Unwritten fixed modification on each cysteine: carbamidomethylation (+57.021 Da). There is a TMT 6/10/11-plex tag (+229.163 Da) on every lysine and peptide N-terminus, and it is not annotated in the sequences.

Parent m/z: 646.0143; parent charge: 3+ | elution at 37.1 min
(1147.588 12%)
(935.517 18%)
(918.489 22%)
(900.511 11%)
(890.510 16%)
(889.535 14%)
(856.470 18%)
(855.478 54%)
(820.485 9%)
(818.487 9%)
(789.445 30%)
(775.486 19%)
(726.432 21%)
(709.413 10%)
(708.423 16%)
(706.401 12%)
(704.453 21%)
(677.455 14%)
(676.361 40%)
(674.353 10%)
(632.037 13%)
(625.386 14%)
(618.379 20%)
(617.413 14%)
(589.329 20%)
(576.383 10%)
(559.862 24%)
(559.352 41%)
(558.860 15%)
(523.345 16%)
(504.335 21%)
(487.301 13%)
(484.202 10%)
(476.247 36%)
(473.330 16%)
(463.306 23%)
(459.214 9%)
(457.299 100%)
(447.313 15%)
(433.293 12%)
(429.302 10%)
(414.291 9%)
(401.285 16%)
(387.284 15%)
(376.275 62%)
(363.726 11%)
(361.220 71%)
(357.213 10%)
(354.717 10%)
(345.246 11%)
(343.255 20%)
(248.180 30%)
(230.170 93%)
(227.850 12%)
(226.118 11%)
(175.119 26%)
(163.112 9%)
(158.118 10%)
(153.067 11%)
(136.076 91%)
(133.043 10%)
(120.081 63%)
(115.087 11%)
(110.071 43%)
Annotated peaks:
175.119	y1 +R
361.220	y3 +SV
476.247	y4 +N[+0.9840]
589.329	y5 +L
676.361	y6 +S
789.445	y7 +I
918.489	y8 +E
343.255	b1 +L
457.299	b2 +N
625.386	b4 +PA
726.432	b5 +T
855.478	b6 +E
1147.588	b8 +YE
459.214	y4-NH3
708.423	b5-H2O
709.413	b5-NH3
429.302	a2
136.076	imm. Y
230.170	tag ion
Peptide: LNPATEYEISLN[+0.9840]SVR (0.99)
PTMs: deamidation on N12
Chemical formula: C82[13C]4H139N20[15N]O29
Monoisotopic mass: 1935.0152 Da
Mass error: +3.0 ppm
Matched intensity: 47%
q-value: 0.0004
Taxon: Homo sapiens

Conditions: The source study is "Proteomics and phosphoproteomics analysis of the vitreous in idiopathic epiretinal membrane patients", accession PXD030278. This one is from Homo sapiens. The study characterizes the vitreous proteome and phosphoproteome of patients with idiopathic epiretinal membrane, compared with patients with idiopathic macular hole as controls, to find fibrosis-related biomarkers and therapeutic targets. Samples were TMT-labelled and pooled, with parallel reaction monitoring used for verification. Vitreous lysed with protease and phosphatase inhibitors, acetone-precipitated, trypsin-digested, TMT-labelled, high-pH RP fractionated into 9 fractions, IMAC phosphopeptide enrichment; nanoLC-MS/MS on Orbitrap Exploris 480 with FAIMS, DDA HCD. Recorded for this sample: material: vitreous humor. Cleavage enzyme: trypsin. MS/MS on Orbitrap Exploris 480, fragmentation by HCD.